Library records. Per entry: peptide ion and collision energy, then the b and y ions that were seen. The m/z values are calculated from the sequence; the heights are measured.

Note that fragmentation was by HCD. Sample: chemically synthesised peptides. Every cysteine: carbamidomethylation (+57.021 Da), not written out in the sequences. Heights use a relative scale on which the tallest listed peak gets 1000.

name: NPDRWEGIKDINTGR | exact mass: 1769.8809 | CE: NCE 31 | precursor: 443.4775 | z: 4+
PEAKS
- pic 167.098 / 20 [y3²⁺]
- pic 175.119 / 110 [y1]
- pic 224.119 / 20 [y4²⁺]
- pic 232.140 / 240 [y2]
- pic 280.661 / 10 [y5²⁺]
- pic 333.188 / 680 [y3]
- pic 402.222 / 20 [y7²⁺]
- pic 404.532 / 40 [b10³⁺]
- pic 442.226 / 20 [b11³⁺]
- pic 447.231 / 1000 [y4]
- pic 480.241 / 10 [b12³⁺]
- pic 482.260 / 20 [y12³⁺]
- pic 520.602 / 90 [y13³⁺]
- pic 548.780 / 80 [b9²⁺]
- pic 552.953 / 80 [y14³⁺]
- pic 560.315 / 170 [y5]
- pic 606.294 / 190 [b10²⁺]
- pic 662.836 / 50 [b11²⁺]
- pic 669.310 / 10 [b5]
- pic 675.342 / 180 [y6]
- pic 780.400 / 10 [y13²⁺]
- pic 803.437 / 10 [y7]
- pic 1096.553 / 20 [b9]
- pic 1211.580 / 10 [b10]
END

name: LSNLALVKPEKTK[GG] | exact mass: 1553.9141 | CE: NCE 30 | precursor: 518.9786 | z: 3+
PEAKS
- pic 201.123 / 160 [b2]
- pic 315.166 / 160 [b3]
- pic 358.701 / 50 [y5²⁺]
- pic 422.748 / 90 [y6²⁺]
- pic 428.250 / 30 [b4]
- pic 472.282 / 60 [y7²⁺]
- pic 490.298 / 40 [y3]
- pic 499.287 / 70 [b5]
- pic 528.824 / 150 [y8²⁺]
- pic 564.343 / 590 [y9²⁺]
- pic 612.372 / 20 [b6]
- pic 620.885 / 200 [y10²⁺]
- pic 677.906 / 560 [y11²⁺]
- pic 716.394 / 530 [y5]
- pic 721.422 / 1000 [y12²⁺]
- pic 844.489 / 240 [y6]
- pic 943.557 / 160 [y7]
- pic 1056.641 / 100 [y8]
- pic 1127.678 / 80 [y9]
END

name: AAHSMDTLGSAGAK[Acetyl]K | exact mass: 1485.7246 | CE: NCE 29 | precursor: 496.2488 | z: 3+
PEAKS
- pic 143.081 / 30 [b2]
- pic 147.113 / 90 [y1]
- pic 258.661 / 80 [y5²⁺]
- pic 280.140 / 100 [b3]
- pic 302.177 / 70 [y6²⁺]
- pic 307.124 / 10 [b6²⁺]
- pic 317.218 / 260 [y2]
- pic 330.687 / 40 [y7²⁺]
- pic 357.647 / 120 [b7²⁺]
- pic 367.172 / 80 [b4]
- pic 388.255 / 120 [y3]
- pic 414.189 / 40 [b8²⁺]
- pic 442.700 / 20 [b9²⁺]
- pic 445.277 / 960 [y4]
- pic 498.213 / 50 [b5]
- pic 516.314 / 470 [y5]
- pic 603.346 / 270 [y6]
- pic 613.240 / 230 [b6]
- pic 660.367 / 1000 [y7]
- pic 714.288 / 700 [b7]
- pic 773.452 / 30 [y8]
- pic 827.372 / 80 [b8]
- pic 884.393 / 90 [b9]
- pic 971.425 / 30 [b10]
END

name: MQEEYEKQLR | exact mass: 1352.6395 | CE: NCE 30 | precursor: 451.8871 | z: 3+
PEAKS
- pic 175.119 / 533 [y1]
- pic 260.106 / 267 [b2]
- pic 272.682 / 133 [y4²⁺]
- pic 288.203 / 433 [y2]
- pic 337.203 / 100 [y5²⁺]
- pic 416.262 / 800 [y3]
- pic 418.735 / 633 [y6²⁺]
- pic 483.256 / 367 [y7²⁺]
- pic 544.357 / 1000 [y4]
- pic 547.777 / 867 [y8²⁺]
- pic 611.807 / 467 [y9²⁺]
- pic 673.399 / 633 [y5]
- pic 836.462 / 633 [y6]
- pic 965.505 / 367 [y7]
- pic 1094.548 / 33 [y8]
END

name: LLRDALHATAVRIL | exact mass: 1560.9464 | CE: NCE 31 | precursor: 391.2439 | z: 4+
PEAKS
- pic 132.102 / 91 [y1]
- pic 227.175 / 45 [b2]
- pic 245.186 / 34 [y2]
- pic 249.655 / 23 [b4²⁺]
- pic 250.681 / 11 [y4²⁺]
- pic 273.833 / 23 [b7³⁺]
- pic 331.194 / 57 [b9³⁺]
- pic 401.287 / 545 [y3]
- pic 410.245 / 352 [b7²⁺]
- pic 439.930 / 545 [b12³⁺]
- pic 440.772 / 170 [y8²⁺]
- pic 445.764 / 193 [b8²⁺]
- pic 445.933 / 318 [y12³⁺]
- pic 477.625 / 557 [b13³⁺]
- pic 483.628 / 1000 [y13³⁺]
- pic 496.288 / 159 [b9²⁺]
- pic 498.303 / 34 [b4]
- pic 500.355 / 398 [y4]
- pic 531.806 / 57 [b10²⁺]
- pic 569.341 / 920 [b5]
- pic 571.393 / 511 [y5]
- pic 581.341 / 23 [b11²⁺]
- pic 590.346 / 23 [y11²⁺]
- pic 672.440 / 807 [y6]
- pic 682.425 / 386 [b6]
- pic 743.477 / 705 [y7]
- pic 819.484 / 34 [b7]
- pic 880.536 / 23 [y8]
END

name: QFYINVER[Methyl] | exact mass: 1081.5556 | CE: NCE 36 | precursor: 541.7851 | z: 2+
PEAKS
- pic 189.135 / 400 [y1]
- pic 276.134 / 90 [b2]
- pic 318.177 / 130 [y2]
- pic 417.246 / 190 [y3]
- pic 439.198 / 70 [b3]
- pic 531.289 / 1000 [y4]
- pic 644.373 / 660 [y5]
- pic 807.436 / 1000 [y6]
- pic 954.504 / 130 [y7]
END

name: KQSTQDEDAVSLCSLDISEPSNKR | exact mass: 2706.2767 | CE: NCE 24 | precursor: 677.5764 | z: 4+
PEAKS
- pic 344.193 / 10 [b3]
- pic 409.188 / 20 [b7²⁺]
- pic 445.241 / 20 [b4]
- pic 466.701 / 100 [b8²⁺]
- pic 469.230 / 20 [y12³⁺]
- pic 502.220 / 100 [b9²⁺]
- pic 506.924 / 30 [y13³⁺]
- pic 523.267 / 10 [y9²⁺]
- pic 535.935 / 50 [y14³⁺]
- pic 551.754 / 30 [b10²⁺]
- pic 568.958 / 50 [y15³⁺]
- pic 573.299 / 40 [b5]
- pic 579.809 / 20 [y10²⁺]
- pic 595.270 / 40 [b11²⁺]
- pic 601.342 / 60 [y5]
- pic 623.325 / 90 [y11²⁺]
- pic 688.326 / 60 [b6]
- pic 703.341 / 400 [y12²⁺]
- pic 730.384 / 20 [y6]
- pic 759.883 / 230 [y13²⁺]
- pic 803.399 / 1000 [y14²⁺]
- pic 817.369 / 20 [b7]
- pic 817.416 / 30 [y7]
- pic 852.933 / 260 [y15²⁺]
- pic 888.451 / 70 [y16²⁺]
- pic 930.500 / 20 [y8]
- pic 932.396 / 90 [b8]
- pic 945.965 / 90 [y17²⁺]
- pic 1003.433 / 260 [b9]
- pic 1045.527 / 20 [y9]
- pic 1068.000 / 10 [y19²⁺]
- pic 1102.501 / 50 [b10]
- pic 1189.533 / 20 [b11]
- pic 1245.643 / 10 [y11]
END

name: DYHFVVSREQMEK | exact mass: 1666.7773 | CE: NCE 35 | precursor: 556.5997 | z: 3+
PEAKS
- pic 147.113 / 820 [y1]
- pic 268.131 / 20 [y4²⁺]
- pic 276.155 / 140 [y2]
- pic 279.098 / 40 [b2]
- pic 407.196 / 90 [y3]
- pic 416.156 / 780 [b3]
- pic 454.219 / 40 [y7²⁺]
- pic 503.753 / 190 [y8²⁺]
- pic 535.254 / 70 [y4]
- pic 553.287 / 450 [y9²⁺]
- pic 563.225 / 200 [b4]
- pic 567.272 / 60 [b9²⁺]
- pic 626.821 / 1000 [y10²⁺]
- pic 631.302 / 450 [b10²⁺]
- pic 662.293 / 130 [b5]
- pic 664.297 / 20 [y5]
- pic 695.351 / 430 [y11²⁺]
- pic 696.822 / 50 [b11²⁺]
- pic 761.343 / 130 [b12²⁺]
- pic 907.430 / 150 [y7]
- pic 1006.499 / 260 [y8]
- pic 1105.567 / 150 [y9]
- pic 1252.635 / 40 [y10]
- pic 1261.596 / 30 [b10]
END